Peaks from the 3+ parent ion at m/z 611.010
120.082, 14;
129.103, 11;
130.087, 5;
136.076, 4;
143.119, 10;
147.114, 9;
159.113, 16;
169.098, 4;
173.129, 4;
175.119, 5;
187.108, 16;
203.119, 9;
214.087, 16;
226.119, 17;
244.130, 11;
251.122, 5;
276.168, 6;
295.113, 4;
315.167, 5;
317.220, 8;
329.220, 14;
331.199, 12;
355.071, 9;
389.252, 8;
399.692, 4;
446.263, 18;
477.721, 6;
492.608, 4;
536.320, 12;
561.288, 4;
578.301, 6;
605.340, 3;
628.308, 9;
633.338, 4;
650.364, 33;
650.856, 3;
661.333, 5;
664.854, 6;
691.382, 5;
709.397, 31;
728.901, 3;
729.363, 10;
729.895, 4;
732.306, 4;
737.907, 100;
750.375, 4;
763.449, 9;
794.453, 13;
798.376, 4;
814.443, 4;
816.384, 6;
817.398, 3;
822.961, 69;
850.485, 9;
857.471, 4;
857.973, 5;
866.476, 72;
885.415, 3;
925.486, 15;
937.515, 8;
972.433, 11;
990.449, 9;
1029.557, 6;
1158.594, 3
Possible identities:
1) VSGIGPSAARKFVDEGIK, 0.99
Chemical formula: C81H135N23O25
Calculated mass: 1829.9999 Da
Bonds covered: 9 of 17
From protein: DNA polymerase beta (POLB, P06746)
Position in protein: 103-120
Fragment ions: 120.08: imm(F), 129.10: y1-H2O, 130.09: y1-NH3, 147.11: y1, 159.11: y3 2+, 169.10: b2-H2O, 187.11: b2, 226.12: b3-H2O, 244.13: b3, 315.17: internal-SGIG, 317.22: y3, 446.26: y4, 561.29: y5, 605.34: prec-NH3 3+, 709.40: y13 2+, 728.90: y14-H2O 2+, 737.91: y14 2+, 794.45: y15 2+, 814.44: y16-NH3 2+, 822.96: y16 2+, 857.47: y17-H2O 2+, 857.97: y17-H2O 2+ iso1, 866.48: y17 2+

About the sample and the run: Sample species: Homo sapiens. For digestion, trypsin was used. Method used for fragmentation: HCD.